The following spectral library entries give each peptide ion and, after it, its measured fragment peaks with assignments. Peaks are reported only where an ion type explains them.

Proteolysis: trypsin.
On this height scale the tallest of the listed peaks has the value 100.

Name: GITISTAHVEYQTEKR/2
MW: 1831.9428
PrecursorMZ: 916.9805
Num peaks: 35
143.118 8 a2
171.113 11 b2
175.119 45 y1
254.150 32 b3-H2O
272.159 58 b3
302.170 5 internal TIS
303.212 40 y2
367.235 16 b4-H2O
432.254 5 y3
472.279 6 b5
595.302 18 y9 2+
626.349 8 b7-H2O
630.822 6 y10 2+
661.353 6 y5
681.343 9 y11 2+
724.862 43 y12 2+
753.425 17 a8
781.410 43 b8
824.432 31 y6
831.924 38 y14 2+
862.477 5 b9-H2O
880.484 20 b9
907.980 35 parent-H2O 2+
908.464 37 parent-NH3 2+
953.469 81 y7
1009.536 9 b10
1052.532 72 y8
1172.591 8 b11
1189.594 100 y9
1260.639 43 y10
1361.670 38 y11
1448.721 85 y12
1530.758 7 b14
1561.797 10 y13
1658.838 8 b15
Match confidence: very high

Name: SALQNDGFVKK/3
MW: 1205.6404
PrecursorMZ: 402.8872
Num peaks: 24
84.045 4 Q-NH3 immonium
84.081 14 K-NH3 immonium
86.097 100 L/I immonium
87.056 6 N immonium
88.039 4 D immonium
101.071 6 Q immonium
120.081 25 F immonium
129.102 31 y1-H2O
130.086 7 y1-NH3
131.081 53 a2
147.113 15 y1
157.133 13 internal AL-CO
159.077 23 b2
185.128 4 internal AL
242.150 10 internal LQ
275.207 8 y2
374.276 5 y3
459.245 13 y8-H2O 2+
459.738 21 y8-NH3 2+
468.247 5 y8 2+
524.794 9 y9 2+
578.373 7 y5
693.387 5 y6
807.432 17 y7
Match confidence: very high

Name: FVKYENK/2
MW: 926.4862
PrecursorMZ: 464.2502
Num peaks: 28
72.081 33 V immonium
84.045 4 E-H2O immonium
84.081 33 K-NH3 immonium
101.108 4 K immonium
102.055 4 E immonium
120.081 92 F immonium
129.102 100 y1-H2O
130.086 13 y1-NH3
136.076 14 Y immonium
147.113 22 y1
219.149 79 a2
228.173 2 internal VK
244.129 4 y2-NH3
247.144 13 b2
261.155 16 y2
293.114 2 internal YE
332.669 7 y5-NH3 2+
341.181 12 y5 2+
372.187 4 y3-H2O
390.200 5 y3
390.714 4 y6 2+
421.206 2 internal KYE
536.236 4 y4-NH3
553.261 25 y4
663.341 9 y5-H2O
664.326 7 y5-NH3
681.357 39 y5
780.426 4 y6
Match confidence: very high

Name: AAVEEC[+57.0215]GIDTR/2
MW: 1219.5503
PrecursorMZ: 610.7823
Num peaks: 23
86.097 33 L/I immonium
102.055 5 E immonium
115.086 27 a2
133.043 4 C(cam) immonium
143.081 59 b2
143.118 16 internal AV-CO
171.112 16 internal AV
175.119 16 y1
201.124 25 internal VE-CO
229.118 41 internal VE
242.149 41 b3
276.167 100 y2
358.161 8 internal VEE
371.192 14 b4
391.192 34 y3
561.299 45 y5
721.329 68 y6
832.360 12 y7-H2O
850.369 84 y7
961.403 19 y8-H2O
962.392 4 y8-NH3
979.414 99 y8
1078.474 22 y9
Match confidence: very high

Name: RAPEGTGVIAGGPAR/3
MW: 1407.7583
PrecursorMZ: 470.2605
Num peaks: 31
129.066 2 internal AG
157.133 9 internal IA-CO
175.119 16 y1
185.128 7 internal IA
185.164 8 internal VI-CO
212.103 2 internal GGP
213.160 2 internal VI
216.098 3 internal GTG
283.140 3 internal AGGP
297.652 11 b6-H2O 2+
306.656 2 b6 2+
321.186 2 y7 2+
326.161 17 b7-H2O 2+
335.168 5 b7 2+
343.207 5 y3
384.703 7 b8 2+
400.231 17 y4
440.223 5 y5-NH3
454.241 5 b4
457.251 100 y5
511.259 8 b5
528.288 92 y6
612.311 2 b6
641.372 39 y7
651.312 3 b7-H2O
669.330 72 b7
740.408 39 a8
750.386 3 b8-H2O
768.398 84 b8
853.491 7 a9
881.483 12 b9
Match confidence: very high

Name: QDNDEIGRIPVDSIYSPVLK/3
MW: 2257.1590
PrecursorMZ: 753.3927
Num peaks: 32
169.134 27 internal PV-CO
171.114 18 internal IG
173.129 25 internal SI-CO
183.113 16 internal SI-H2O
185.093 18 internal SP
197.129 23 internal PV
201.124 38 internal SI
216.099 16 a2
227.066 14 b2-NH3
244.093 31 b2
260.197 51 y2
312.155 21 internal PVD
456.135 24 b4-NH3
456.316 45 y4
543.354 32 y5
585.180 21 b5-NH3
706.414 65 y6
747.393 83 parent-H2O 3+
772.451 100 y14 2+
828.991 40 y15 2+
889.495 32 y8-NH3
893.525 11 y16 2+
906.534 29 y8
911.387 30 b8-NH3
951.018 20 y17 2+
991.479 19 b18-NH3 2+
1008.037 29 y18 2+
1021.554 54 y9
1023.484 26 b9-H2O
1024.472 54 b9-NH3
1065.550 22 y19 2+
1217.684 30 y11
Match confidence: very high